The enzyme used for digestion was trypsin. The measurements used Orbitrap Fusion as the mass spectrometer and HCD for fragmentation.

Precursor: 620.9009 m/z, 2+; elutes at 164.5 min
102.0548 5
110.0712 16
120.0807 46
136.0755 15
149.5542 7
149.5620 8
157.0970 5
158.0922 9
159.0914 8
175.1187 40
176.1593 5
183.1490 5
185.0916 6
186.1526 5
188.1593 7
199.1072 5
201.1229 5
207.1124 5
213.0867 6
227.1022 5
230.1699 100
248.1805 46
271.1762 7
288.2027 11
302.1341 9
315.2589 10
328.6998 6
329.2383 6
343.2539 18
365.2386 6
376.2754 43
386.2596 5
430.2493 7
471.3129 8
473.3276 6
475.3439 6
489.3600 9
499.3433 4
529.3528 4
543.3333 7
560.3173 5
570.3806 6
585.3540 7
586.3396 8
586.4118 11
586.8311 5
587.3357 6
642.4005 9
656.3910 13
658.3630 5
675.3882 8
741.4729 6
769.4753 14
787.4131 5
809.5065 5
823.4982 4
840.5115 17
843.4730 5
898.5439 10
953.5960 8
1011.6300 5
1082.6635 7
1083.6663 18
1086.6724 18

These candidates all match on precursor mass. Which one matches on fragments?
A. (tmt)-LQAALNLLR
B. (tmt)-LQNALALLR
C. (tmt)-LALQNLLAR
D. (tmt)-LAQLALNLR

(tmt)-LQNALALLR (B).

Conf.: secure, 99%
Peak labels:
  230.1699 tag ion
  175.1187 y1
  343.2539 b1
  840.5115 b6
  769.4753 b5
  656.3910 b4
  288.2027 y2
  898.5439 y8
  315.2589 a1
  158.0922 y1-NH3
  953.5960 b7
  471.3129 b2
  585.3540 b3
  271.1762 y2-NH3